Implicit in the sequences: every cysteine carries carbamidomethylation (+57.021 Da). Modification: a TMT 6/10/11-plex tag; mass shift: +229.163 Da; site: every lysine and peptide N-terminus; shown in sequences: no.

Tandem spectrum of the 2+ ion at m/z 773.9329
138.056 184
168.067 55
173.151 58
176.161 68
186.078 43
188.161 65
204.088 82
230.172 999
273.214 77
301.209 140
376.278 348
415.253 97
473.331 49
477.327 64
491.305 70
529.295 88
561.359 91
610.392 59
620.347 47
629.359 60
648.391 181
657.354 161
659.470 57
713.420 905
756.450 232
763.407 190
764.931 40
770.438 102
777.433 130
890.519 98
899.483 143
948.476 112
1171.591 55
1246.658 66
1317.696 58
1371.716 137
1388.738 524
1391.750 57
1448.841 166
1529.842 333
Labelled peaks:
- 376.28: y1
- 561.36: y3
- 648.39: y4
- 777.43: y5
- 890.52: y6
- 1246.66: y9
- 301.21: b1
- 415.25: b2
- 529.30: b3
- 657.35: b4
- 770.44: b5
- 899.48: b6
- 1171.59: b9
- 273.21: a1
- 629.36: a4
- 764.93: precursor-H2O 2+
- 230.17: intact tag
ID: ANNQLESGQK
Conf.: 99%
Modified residues: only the fixed ones | Calculated monoisotopic mass: 1545.8517 Da | Precursor error: -0.3 ppm | Bond coverage: 8 of 9 | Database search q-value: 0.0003 | Observed mass: 1545.851 Da | Peptide ends: one end was not made by the enzyme | Order taken from the database: G8-Q9

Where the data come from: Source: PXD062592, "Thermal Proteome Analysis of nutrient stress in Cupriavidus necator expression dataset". The biological material was derived from Cupriavidus necator H16. Digestion was done with trypsin. Data acquired on Q Exactive. Fragment peaks have been charge-reduced to 1+ wherever their charge could be determined.